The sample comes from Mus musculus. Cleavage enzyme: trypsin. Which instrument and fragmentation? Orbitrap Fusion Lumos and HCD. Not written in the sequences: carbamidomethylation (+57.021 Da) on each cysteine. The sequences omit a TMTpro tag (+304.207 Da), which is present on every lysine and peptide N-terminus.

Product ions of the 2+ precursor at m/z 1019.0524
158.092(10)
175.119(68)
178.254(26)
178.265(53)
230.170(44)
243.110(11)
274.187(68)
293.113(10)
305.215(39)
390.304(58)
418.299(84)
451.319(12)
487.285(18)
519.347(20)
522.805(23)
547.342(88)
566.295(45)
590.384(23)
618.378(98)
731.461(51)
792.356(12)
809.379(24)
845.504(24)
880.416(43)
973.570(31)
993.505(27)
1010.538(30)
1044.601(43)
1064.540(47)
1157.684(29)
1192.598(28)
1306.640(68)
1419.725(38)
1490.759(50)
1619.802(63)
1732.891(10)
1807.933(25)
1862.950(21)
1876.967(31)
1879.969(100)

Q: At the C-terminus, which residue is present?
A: Arginine [R].

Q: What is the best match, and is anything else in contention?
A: IEAINQAIANEYEVR 0.99

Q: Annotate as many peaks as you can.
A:
618.378	b3
547.342	b2
418.299	b1
175.119	y1
274.187	y2
1306.640	y11
1619.802	y14
390.304	a1
731.461	b4
1490.759	y13
1064.540	y9
566.295	y4
880.416	y7
1044.601	b7
305.215	intact tag
1419.725	y12
973.570	b6
1010.538	precursor-NH3²⁺
1157.684	b8
1192.598	y10
993.505	y8
845.504	b5
809.379	y6
590.384	a3
519.347	a2
792.356	y6-NH3
243.110	int NQ
158.092	y1-NH3
293.113	int EY

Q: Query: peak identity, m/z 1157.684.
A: At m/z 1157.684 the ion is b8, which denotes the first 8 residues (IEAINQAI), charge 1+.

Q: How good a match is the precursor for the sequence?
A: Referenced to the computed m/z of 1019.0504, the error is +1.9 ppm.